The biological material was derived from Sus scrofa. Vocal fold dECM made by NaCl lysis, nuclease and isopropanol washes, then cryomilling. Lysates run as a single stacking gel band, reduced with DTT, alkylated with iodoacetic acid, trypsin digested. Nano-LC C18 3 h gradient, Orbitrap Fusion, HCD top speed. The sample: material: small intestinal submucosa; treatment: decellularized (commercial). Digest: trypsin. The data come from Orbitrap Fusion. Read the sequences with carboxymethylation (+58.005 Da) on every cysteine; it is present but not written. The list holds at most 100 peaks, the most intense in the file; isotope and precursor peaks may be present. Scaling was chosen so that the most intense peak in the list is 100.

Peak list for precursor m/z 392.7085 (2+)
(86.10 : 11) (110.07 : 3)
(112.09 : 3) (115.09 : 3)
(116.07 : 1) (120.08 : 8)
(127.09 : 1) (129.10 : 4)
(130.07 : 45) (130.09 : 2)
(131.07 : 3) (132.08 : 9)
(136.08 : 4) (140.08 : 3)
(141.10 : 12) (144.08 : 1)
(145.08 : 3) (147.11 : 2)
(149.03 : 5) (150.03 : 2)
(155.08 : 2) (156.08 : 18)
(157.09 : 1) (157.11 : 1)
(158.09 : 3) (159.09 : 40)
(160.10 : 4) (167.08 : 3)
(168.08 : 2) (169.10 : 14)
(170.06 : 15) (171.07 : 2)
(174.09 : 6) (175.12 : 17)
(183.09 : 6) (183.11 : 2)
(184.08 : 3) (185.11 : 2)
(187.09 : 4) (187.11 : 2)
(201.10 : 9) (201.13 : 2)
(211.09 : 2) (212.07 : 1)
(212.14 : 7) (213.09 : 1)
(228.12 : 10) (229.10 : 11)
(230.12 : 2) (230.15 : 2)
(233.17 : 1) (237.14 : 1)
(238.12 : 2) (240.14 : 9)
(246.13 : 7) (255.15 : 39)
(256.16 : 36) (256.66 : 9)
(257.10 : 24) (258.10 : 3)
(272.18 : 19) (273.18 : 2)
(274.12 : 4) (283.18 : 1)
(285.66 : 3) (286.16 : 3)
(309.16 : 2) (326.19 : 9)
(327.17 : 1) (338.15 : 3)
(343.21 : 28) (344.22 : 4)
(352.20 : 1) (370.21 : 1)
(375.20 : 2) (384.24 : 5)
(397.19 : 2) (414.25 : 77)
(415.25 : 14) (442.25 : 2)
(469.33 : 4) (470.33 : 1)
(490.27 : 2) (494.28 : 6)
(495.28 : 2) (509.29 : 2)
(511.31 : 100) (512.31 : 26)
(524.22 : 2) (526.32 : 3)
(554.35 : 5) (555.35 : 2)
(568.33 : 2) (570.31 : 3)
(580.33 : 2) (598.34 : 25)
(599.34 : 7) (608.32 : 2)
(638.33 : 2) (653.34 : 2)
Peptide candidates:
#1 WSPAAPR (prob. 99%)
Elemental formula: C36H53N11O9
Calculated monoisotopic mass: 783.4028 Da
Precursor error: -0.4 ppm
Explained intensity: 62%
Backbone bonds with an ion: 6 of 6
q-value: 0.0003
Neutral mass: 783.402 Da
Fragment assignments: 112.09 -> imm. R-NH3, 141.10 -> PA-CO internal, 157.11 -> y1-H2O, 158.09 -> y1-NH3, 159.09 -> imm. W, 160.10 -> imm. W M+1, 169.10 -> PA internal, 175.12 -> y1, 240.14 -> PAA internal, 246.13 -> a2, 255.15 -> y2-NH3, 256.16 -> y5^2, 256.66 -> y5^2 M+1, 272.18 -> y2, 273.18 -> y2 M+1, 274.12 -> b2, 326.19 -> y3-NH3, 327.17 -> SPAA internal, 343.21 -> y3, 344.22 -> y3 M+1, 414.25 -> y4, 415.25 -> y4 M+1, 494.28 -> y5-NH3, 495.28 -> y5-NH3 M+1, 511.31 -> y5, 512.31 -> y5 M+1, 580.33 -> y6-H2O, 598.34 -> y6, 599.34 -> y6 M+1